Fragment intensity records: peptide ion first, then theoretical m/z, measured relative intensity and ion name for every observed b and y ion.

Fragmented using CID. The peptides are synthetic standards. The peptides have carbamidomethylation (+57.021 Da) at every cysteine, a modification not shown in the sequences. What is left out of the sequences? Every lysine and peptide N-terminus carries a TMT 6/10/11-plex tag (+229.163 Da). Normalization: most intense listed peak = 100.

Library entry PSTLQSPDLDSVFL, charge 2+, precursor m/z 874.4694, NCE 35
279.170	6	y2
327.223	2	b1
378.239	2	y3
414.255	4	b2
515.303	8	b3
580.298	4	y5
628.387	12	b4
693.382	4	y6
756.445	47	b5
843.477	100	b6
905.461	16	y8
992.494	16	y9
1055.557	6	b8
1120.552	10	y10
1168.641	6	b9
1233.636	4	y11
1283.668	6	b10
1370.700	2	b11
1469.769	14	b12

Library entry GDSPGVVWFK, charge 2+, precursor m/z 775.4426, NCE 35
376.276	10	y1
489.251	99	b3
523.344	10	y2
531.321	1	y7^2
643.325	2	b5
709.423	15	y3
742.393	11	b6
808.492	9	y4
841.462	8	b7
907.560	2	y5
964.582	1	y6
1027.541	4	b8
1061.635	100	y7
1174.609	5	b9

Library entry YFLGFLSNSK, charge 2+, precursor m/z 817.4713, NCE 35
376.276	12	y1
393.234	47	b1
463.308	20	y2
540.302	62	b2
577.351	19	y3
653.386	60	b3
664.383	61	y4
710.407	32	b4
777.467	46	y5
857.476	40	b5
924.535	27	y6
970.560	41	b6
981.557	100	y7
1057.592	13	b7
1094.641	46	y8
1171.635	10	b8
1241.709	52	y9
1258.667	6	b9